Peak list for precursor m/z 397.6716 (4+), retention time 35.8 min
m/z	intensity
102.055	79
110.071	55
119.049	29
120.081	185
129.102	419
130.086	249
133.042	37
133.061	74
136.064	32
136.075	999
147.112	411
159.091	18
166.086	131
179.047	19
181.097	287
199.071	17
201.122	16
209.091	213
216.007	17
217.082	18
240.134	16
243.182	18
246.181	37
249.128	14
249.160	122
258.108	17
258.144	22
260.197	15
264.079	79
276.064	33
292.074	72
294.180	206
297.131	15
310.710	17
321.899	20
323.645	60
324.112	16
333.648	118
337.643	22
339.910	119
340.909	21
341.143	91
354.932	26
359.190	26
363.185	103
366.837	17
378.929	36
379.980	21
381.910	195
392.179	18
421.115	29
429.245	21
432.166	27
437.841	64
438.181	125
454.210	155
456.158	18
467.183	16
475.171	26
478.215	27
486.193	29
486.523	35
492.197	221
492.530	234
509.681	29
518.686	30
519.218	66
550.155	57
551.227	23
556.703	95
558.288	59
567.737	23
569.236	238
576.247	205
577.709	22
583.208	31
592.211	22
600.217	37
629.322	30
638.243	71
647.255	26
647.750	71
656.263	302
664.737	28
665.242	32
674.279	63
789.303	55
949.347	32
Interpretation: LYC[+57.0215]GRHYC[+57.0215]DSEK (99%)
PTMs: carbamidomethylation on C3 and carbamidomethylation on C8
Chemical formula: C66H98N20O22S2
Explained intensity: 52%
Bond coverage: 8 of 11
Protein match: Testin (TES, Q9UGI8)
Position in protein: 287-298
Organism: Homo sapiens
Ion assignments: [(102.055, "E immonium"), (110.071, "H immonium"), (129.102, "y1-H2O"), (130.086, "y1-NH3"), (133.042, "C(cam) immonium"), (136.075, "Y immonium"), (147.112, "y1"), (199.071, "int(SE-H2O)"), (217.082, "int(SE)"), (249.160, "a2"), (258.144, "y2-H2O"), (276.064, "int(C[+57.0215]D)"), (363.185, "y3"), (437.841, "y10^3"), (438.181, "b10^3"), (478.215, "y4"), (492.197, "y11^3"), (492.530, "y11^3 13C"), (567.737, "y9-NH3^2"), (576.247, "y9^2"), (638.243, "y5"), (647.255, "y10-H2O^2"), (647.750, "b10-H2O^2"), (656.263, "y10^2")]

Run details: The origin of the sample is Homo sapiens. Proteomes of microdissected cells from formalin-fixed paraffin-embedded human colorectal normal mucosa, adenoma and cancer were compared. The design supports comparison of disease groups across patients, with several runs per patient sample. Digested with trypsin. Acquired with HCD fragmentation.